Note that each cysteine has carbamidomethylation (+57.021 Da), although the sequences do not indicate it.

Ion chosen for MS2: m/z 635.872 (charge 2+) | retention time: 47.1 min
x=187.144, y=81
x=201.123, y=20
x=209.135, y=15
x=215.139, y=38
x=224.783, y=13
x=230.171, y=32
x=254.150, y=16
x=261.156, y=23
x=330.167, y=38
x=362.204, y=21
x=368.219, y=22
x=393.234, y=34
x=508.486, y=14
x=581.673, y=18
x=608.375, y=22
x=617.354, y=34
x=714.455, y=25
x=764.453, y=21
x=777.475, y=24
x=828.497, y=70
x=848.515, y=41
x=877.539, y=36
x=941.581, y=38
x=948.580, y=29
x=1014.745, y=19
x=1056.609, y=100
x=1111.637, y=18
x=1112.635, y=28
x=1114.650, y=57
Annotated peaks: y6 = 714.455; y7 = 828.497; y8 = 941.581; y9 = 1056.609; b2 = 215.139; b3 = 330.167; a2 = 187.144
Matches: {"TLDINLDIVVR": "90%"}
Mods: none; Chemical formula: C56H99N15O18; Calculated monoisotopic mass: 1269.7293 Da; Explained intensity: 41%; Cleavages seen: 4 of 10; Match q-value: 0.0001; Source protein: Endoplasmic reticulum-Golgi intermediate compartment protein (CTHT_0063020, G0SEA1); Residues: 89-99; Organism: Chaetomium thermophilum; Precursor neutral mass: 1269.729 Da

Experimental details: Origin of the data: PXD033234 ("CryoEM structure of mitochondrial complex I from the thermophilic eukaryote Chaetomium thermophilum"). Sampled organism(s): Thermochaetoides thermophila. The sample: material: purified mitochondrial complex I. Proteolytic enzyme: trypsin. Fragmentation: HCD; instrument: Orbitrap Fusion Lumos.